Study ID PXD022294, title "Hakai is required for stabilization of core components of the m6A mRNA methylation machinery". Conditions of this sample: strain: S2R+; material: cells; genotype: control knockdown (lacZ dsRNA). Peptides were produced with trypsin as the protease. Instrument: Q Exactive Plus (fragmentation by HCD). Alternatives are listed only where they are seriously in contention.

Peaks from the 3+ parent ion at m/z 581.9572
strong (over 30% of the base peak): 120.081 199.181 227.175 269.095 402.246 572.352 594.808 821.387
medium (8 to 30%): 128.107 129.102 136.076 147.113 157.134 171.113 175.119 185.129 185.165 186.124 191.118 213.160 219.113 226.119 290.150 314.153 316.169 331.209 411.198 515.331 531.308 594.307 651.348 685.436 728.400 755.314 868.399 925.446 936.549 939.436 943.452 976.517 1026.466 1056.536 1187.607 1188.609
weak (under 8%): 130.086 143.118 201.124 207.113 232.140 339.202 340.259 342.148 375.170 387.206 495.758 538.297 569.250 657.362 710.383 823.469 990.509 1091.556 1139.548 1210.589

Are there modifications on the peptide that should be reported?
Yes: N-ethylmaleimide on C14.

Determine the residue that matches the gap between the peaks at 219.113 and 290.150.
The separation is 71.037, consistent with alanine (A) at residue mass 71.037.

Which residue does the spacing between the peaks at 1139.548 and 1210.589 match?
The gap comes to 71.041. The residue that fits is alanine (A), residue mass 71.037.

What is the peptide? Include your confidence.
FAALMAISAIGEGC(nem)HK
Chance of being right: 99%

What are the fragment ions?
immonium F (120.081) | y(1)-H2O (129.102) | y(1)-NH3 (130.086) | y(1) (147.113) | a(2) (191.118) | b(2) (219.113) | b(3) (290.150) | internal ALM (316.169) | internal AALM (387.206) | y(4) (569.250) | y(6) (755.314) | y(7) (868.399) | y(8) (939.436) | y(9) (1026.466) | y(10) (1139.548) | y(11) (1210.589)
Probably mixed in: GKTIEC(nem)VSLIGLAVGR (3+), giving y(1) (175.119) | b(2) (186.124) | y(2) (232.140) | y(3) (331.209) | y(4) (402.246) | y(5) (515.331) | y(6) (572.352) | y(7) (685.436) | b(8) (943.452) | b(9) (1056.536)